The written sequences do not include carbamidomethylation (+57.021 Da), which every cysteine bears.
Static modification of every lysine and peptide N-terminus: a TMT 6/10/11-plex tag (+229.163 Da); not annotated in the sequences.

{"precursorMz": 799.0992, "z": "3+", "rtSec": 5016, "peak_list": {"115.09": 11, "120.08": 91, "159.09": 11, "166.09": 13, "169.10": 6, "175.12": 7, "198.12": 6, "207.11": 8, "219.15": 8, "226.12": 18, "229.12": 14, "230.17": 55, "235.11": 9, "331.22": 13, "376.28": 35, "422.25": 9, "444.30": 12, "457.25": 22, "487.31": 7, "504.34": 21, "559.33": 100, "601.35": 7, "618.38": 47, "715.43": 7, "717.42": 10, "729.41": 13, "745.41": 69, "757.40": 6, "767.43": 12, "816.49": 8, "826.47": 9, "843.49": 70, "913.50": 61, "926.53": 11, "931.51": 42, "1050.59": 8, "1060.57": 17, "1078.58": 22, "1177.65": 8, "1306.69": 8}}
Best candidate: TIDWVSFVEVM[+15.9949]PQNQK, probability 0.99
Mods: oxidation on M11 | Elemental formula: C103[13C]8H173N23[15N]2O31S | Error: +4.1 ppm | Matched intensity: 89% | Bonds covered: 12 of 15 | Protein match: ATP synthase peripheral stalk subunit d, mitochondrial (Atp5pd, Q9DCX2) | Protein positions: 10-25 | Organism: Mus musculus | Precursor neutral mass: 2394.276 Da | Order not fixed by the main ion series: V5-S6, V10-M11, P12-Q13
Fragment matches:
imm(F) 120.08
imm(W) 159.09
int PQ-CO 198.12
int SF-CO 207.11
int PQ 226.12
int ID 229.12
tag ion 230.17
int SF 235.11
b1 331.22
y1 376.28
y5++ 422.25
b2 444.30
y2-NH3 487.31
y2 504.34
b3 559.33
y3-NH3 601.35
y3 618.38
a4 717.42
y4-NH3 729.41
b4 745.41
b5-H2O 826.47
y5 843.49
b6-H2O 913.50
y6-CH4SO 926.53
b6 931.51
a7 1050.59
b7-H2O 1060.57
b7 1078.58
b8 1177.65
b9 1306.69

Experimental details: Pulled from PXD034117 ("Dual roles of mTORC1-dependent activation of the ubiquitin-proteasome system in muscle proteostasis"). The sample was prepared from Mus musculus. Protein cleavage by trypsin. The instrument was Q Exactive HF.